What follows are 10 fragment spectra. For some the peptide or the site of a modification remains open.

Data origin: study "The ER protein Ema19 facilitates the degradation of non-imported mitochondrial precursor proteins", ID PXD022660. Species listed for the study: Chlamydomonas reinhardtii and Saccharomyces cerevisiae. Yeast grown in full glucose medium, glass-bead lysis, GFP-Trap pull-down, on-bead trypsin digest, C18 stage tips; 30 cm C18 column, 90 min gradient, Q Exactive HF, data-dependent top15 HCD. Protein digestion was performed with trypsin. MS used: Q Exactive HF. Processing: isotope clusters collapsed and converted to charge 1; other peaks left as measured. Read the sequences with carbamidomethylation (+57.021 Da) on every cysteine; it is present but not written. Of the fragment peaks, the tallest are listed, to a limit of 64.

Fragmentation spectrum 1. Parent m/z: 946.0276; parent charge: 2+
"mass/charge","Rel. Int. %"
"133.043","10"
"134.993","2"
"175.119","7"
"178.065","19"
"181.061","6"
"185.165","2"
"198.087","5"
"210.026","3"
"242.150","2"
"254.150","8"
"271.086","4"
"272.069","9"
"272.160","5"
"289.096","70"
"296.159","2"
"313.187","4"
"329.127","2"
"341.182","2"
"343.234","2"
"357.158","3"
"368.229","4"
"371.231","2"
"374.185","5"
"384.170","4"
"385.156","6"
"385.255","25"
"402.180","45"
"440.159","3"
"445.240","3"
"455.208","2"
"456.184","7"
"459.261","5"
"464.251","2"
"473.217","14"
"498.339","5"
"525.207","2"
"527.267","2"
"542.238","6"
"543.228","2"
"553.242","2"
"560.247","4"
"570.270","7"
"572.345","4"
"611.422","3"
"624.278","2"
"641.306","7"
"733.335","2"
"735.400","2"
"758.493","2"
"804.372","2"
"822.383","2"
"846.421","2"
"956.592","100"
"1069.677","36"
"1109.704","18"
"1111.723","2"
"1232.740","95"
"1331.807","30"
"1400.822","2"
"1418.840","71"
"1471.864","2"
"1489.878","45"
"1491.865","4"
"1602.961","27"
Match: CQLASVYLPTFLIPLR
How sure: almost certain, 99%
Assigned peaks:
* 133.043 = a1
* 175.119 = y1
* 242.150 = QL internal
* 254.150 = LAS-H2O internal
* 271.086 = b2-H2O
* 272.069 = b2-NH3
* 272.160 = LAS internal
* 289.096 = b2
* 313.187 = QLA internal
* 368.229 = y3-NH3
* 371.231 = LASV internal
* 374.185 = a3
* 384.170 = b3-H2O
* 385.156 = b3-NH3
* 385.255 = y3
* 402.180 = b3
* 455.208 = b4-H2O
* 459.261 = LPTF internal
* 473.217 = b4
* 498.339 = y4
* 542.238 = b5-H2O
* 543.228 = b5-NH3
* 560.247 = b5
* 572.345 = PTFLI internal
* 611.422 = y5
* 641.306 = b6-H2O
* 758.493 = y6
* 804.372 = b7-H2O
* 822.383 = b7
* 956.592 = y8
* 1069.677 = y9
* 1232.740 = y10
* 1331.807 = y11
* 1400.822 = y12-H2O
* 1418.840 = y12
* 1471.864 = y13-H2O
* 1489.878 = y13
* 1602.961 = y14

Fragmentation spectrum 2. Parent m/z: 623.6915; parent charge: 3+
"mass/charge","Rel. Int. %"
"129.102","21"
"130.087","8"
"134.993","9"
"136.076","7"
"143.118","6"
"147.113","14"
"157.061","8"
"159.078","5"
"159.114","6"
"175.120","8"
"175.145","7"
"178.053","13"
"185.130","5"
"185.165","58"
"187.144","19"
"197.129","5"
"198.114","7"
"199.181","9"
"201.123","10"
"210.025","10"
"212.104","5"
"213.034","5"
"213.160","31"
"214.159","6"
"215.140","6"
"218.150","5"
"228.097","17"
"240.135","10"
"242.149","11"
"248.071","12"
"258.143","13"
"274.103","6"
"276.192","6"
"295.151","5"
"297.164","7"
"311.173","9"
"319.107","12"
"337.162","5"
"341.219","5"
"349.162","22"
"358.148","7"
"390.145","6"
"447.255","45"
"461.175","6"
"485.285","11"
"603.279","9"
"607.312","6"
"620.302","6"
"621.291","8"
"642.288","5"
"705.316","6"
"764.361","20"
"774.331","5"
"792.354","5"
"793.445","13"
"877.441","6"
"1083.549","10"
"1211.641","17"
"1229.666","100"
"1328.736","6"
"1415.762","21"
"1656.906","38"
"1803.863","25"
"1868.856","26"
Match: VLAGISVPPRENLTFQK
How sure: highly likely, 90%
Assigned peaks:
* 129.102 = y1-H2O
* 130.087 = y1-NH3
* 147.113 = y1
* 185.165 = a2
* 213.160 = b2
* 242.149 = LAG internal
* 258.143 = y2-NH3
* 341.219 = b4
* 793.445 = y14^2
* 1211.641 = y10-H2O
* 1229.666 = y10
* 1328.736 = y11
* 1415.762 = y12
* 1656.906 = y15

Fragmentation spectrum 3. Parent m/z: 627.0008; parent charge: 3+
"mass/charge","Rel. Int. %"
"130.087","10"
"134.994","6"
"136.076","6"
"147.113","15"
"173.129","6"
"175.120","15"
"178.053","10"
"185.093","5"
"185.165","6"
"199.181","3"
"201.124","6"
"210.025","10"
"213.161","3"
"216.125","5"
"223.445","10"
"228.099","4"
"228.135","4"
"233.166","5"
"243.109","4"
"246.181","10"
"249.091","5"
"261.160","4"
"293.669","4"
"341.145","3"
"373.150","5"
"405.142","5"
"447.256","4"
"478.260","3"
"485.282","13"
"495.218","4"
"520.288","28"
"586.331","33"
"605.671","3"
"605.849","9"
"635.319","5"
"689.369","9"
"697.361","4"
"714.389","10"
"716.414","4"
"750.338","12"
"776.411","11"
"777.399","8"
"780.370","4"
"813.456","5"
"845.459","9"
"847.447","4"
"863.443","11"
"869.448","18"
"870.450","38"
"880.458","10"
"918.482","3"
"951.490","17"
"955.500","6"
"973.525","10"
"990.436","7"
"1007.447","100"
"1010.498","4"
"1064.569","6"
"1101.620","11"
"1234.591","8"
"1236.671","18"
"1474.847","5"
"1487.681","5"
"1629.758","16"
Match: M[+15.9949]EQFLLKQEEEVLVK
How sure: highly likely, 90%
Assigned peaks:
* 130.087 = y1-NH3
* 147.113 = y1
* 246.181 = y2
* 249.091 = a2
* 341.145 = b3-CH4SO
* 405.142 = b3
* 478.260 = y8-H2O^2
* 605.671 = precursor-CH4SO^3
* 716.414 = y6
* 845.459 = y7
* 955.500 = y8-H2O
* 973.525 = y8
* 1101.620 = y9
* 1474.847 = y12

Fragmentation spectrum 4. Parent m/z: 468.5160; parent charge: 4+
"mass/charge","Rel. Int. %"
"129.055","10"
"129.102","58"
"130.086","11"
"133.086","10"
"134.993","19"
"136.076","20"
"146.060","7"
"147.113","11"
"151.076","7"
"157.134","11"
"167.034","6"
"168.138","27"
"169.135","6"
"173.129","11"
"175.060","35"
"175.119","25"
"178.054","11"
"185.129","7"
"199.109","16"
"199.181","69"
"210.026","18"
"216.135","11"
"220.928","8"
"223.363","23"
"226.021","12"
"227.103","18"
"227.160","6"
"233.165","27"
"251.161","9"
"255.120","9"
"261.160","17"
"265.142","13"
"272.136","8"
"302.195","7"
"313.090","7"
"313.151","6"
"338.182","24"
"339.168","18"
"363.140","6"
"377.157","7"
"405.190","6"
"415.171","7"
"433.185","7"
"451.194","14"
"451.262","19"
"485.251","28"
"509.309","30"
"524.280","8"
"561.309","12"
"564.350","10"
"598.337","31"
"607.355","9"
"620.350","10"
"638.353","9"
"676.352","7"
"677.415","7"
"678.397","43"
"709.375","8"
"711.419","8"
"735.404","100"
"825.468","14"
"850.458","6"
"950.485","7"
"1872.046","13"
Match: LLISHLFPTNPEFSKK
How sure: highly likely, 90%
Assigned peaks:
* 129.102 = y1-H2O
* 130.086 = y1-NH3
* 147.113 = y1
* 199.181 = a2
* 313.151 = PTN internal
* 338.182 = ISH internal
* 485.251 = SHLF internal
* 509.309 = y4
* 524.280 = y9^2
* 564.350 = b5
* 638.353 = y5
* 735.404 = y6

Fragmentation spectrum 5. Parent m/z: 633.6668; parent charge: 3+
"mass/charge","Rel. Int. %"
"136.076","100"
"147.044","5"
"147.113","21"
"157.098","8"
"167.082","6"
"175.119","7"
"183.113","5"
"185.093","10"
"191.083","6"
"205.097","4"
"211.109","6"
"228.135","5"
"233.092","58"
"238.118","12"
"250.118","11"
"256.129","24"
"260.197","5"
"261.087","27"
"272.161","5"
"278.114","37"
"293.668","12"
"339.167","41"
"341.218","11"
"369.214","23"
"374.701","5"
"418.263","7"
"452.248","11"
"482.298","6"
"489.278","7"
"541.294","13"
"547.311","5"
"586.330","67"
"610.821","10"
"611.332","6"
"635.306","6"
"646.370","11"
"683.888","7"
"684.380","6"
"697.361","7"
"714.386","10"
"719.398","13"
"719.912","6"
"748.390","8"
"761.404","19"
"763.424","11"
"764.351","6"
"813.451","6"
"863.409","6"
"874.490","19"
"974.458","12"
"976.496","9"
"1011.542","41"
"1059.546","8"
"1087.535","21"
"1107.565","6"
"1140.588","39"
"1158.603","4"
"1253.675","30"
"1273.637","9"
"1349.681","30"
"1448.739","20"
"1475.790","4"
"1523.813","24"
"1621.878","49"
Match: YNPSALIEHLDVESALK
How sure: almost certain, 99%
Assigned peaks:
* 136.076 = immonium Y
* 147.113 = y1
* 157.098 = PS-CO internal
* 167.082 = PS-H2O internal
* 185.093 = PS internal
* 238.118 = PSA-H2O internal
* 250.118 = a2
* 256.129 = PSA internal
* 260.197 = y2
* 261.087 = b2-NH3
* 272.161 = SAL internal
* 278.114 = b2
* 369.214 = PSAL internal
* 418.263 = y4
* 482.298 = PSALI internal
* 541.294 = y15^3
* 547.311 = y5
* 646.370 = y6
* 683.888 = y12^2
* 719.398 = y13^2
* 761.404 = y7
* 874.490 = y8
* 1011.542 = y9
* 1140.588 = y10
* 1253.675 = y11
* 1621.878 = y15

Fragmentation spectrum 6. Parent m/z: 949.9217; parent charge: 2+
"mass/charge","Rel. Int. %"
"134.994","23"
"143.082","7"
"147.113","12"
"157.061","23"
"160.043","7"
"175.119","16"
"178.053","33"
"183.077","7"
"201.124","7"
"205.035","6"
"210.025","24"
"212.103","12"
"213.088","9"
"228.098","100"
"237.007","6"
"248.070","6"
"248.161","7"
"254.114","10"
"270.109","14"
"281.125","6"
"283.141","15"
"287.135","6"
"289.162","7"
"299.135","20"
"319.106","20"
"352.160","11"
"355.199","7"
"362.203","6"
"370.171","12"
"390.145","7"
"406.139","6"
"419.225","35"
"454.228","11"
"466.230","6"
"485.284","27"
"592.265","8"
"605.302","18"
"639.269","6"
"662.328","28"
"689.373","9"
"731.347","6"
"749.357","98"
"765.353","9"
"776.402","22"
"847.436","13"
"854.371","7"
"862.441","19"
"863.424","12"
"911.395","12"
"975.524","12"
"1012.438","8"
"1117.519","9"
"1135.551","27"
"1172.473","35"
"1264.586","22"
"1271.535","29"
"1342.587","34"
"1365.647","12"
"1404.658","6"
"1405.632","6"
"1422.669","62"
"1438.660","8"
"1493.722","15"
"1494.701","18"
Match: SSPDGLAVCTGSWDSTMK
How sure: highly likely, 90%
Assigned peaks:
* 147.113 = y1
* 157.061 = b2-H2O
* 254.114 = b3-H2O
* 466.230 = y4
* 854.371 = y7
* 911.395 = y8
* 1012.438 = y9
* 1172.473 = y10
* 1271.535 = y11
* 1342.587 = y12
* 1438.660 = y13-NH3

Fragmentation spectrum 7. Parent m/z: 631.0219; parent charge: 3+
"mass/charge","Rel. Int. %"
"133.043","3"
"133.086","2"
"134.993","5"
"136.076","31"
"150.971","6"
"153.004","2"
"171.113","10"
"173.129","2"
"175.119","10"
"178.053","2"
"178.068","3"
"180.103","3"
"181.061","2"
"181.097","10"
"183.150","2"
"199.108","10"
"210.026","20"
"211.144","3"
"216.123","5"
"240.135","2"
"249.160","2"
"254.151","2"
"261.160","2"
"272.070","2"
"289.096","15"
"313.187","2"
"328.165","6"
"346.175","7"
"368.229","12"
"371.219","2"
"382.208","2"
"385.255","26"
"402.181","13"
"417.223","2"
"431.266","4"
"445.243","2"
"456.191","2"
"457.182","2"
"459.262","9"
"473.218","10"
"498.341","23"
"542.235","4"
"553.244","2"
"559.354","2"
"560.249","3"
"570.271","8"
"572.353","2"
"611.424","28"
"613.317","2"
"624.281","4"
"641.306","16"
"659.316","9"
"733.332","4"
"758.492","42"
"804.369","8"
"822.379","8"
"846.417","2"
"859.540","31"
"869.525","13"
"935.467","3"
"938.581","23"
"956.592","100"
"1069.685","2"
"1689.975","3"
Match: CQLASVYLPTFLIPLR
How sure: almost certain, 99%
Assigned peaks:
* 133.043 = a1
* 136.076 = immonium Y
* 171.113 = PT-CO internal
* 175.119 = y1
* 181.097 = PT-H2O internal
* 183.150 = LP-CO internal
* 199.108 = PT internal
* 211.144 = LP internal
* 261.160 = FL internal
* 272.070 = b2-NH3
* 289.096 = b2
* 313.187 = QLA internal
* 328.165 = PTF-H2O internal
* 346.175 = PTF internal
* 368.229 = y3-NH3
* 385.255 = y3
* 402.181 = b3
* 456.191 = b4-NH3
* 459.262 = LPTF internal
* 473.218 = b4
* 498.341 = y4
* 542.235 = b5-H2O
* 560.249 = b5
* 611.424 = y5
* 641.306 = b6-H2O
* 659.316 = b6
* 758.492 = y6
* 804.369 = b7-H2O
* 822.379 = b7
* 859.540 = y7
* 935.467 = b8
* 938.581 = y8-H2O
* 956.592 = y8
* 1069.685 = y9

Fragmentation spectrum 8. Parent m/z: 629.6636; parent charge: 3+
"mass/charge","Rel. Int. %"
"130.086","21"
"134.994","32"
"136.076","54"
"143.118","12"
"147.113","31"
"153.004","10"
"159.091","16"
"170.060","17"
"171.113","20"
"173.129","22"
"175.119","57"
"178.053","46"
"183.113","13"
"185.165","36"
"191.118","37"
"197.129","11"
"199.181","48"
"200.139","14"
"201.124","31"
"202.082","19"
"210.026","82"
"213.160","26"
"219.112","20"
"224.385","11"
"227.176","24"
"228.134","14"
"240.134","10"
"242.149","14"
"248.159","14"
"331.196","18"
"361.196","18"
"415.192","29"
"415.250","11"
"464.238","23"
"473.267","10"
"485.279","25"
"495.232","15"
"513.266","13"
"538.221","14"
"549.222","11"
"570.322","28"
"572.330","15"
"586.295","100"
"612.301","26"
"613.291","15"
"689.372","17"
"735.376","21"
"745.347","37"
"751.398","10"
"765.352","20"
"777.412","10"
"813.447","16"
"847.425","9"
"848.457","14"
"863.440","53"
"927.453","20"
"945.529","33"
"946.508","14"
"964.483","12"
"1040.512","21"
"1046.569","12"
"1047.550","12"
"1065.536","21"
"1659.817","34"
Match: LNQTLSGVFPPDKWER
How sure: about even, 50%
Assigned peaks:
* 159.091 = immonium W
* 175.119 = y1
* 200.139 = a2
* 228.134 = b2
* 464.238 = y7^2
* 570.322 = b5
* 813.447 = b8

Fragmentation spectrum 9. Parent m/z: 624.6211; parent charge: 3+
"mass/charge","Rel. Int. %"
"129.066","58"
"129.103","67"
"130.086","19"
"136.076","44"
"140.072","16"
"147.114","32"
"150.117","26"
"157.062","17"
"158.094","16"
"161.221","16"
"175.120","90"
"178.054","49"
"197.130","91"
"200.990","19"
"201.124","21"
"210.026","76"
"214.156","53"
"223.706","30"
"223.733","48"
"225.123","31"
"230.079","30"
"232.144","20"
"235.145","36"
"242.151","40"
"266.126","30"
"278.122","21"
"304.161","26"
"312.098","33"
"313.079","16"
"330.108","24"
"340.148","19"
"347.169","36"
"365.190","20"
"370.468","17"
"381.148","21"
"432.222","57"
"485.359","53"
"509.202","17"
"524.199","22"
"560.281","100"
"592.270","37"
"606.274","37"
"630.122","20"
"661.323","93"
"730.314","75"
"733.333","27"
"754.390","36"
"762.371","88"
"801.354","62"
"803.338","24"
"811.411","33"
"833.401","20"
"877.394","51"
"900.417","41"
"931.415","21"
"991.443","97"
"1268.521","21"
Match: not identified

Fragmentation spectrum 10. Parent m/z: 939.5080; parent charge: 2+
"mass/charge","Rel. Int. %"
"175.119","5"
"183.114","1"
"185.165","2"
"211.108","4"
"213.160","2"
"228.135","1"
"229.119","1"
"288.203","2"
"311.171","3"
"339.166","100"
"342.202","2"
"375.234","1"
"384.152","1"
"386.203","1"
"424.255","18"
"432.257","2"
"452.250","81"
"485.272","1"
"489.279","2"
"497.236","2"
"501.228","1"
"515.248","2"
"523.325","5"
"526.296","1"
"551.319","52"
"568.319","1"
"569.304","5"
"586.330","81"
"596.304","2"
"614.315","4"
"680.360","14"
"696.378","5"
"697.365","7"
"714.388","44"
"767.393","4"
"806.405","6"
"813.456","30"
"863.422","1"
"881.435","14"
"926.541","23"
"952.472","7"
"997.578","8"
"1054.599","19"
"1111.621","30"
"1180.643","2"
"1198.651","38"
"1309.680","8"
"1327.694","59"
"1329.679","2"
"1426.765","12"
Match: no confident match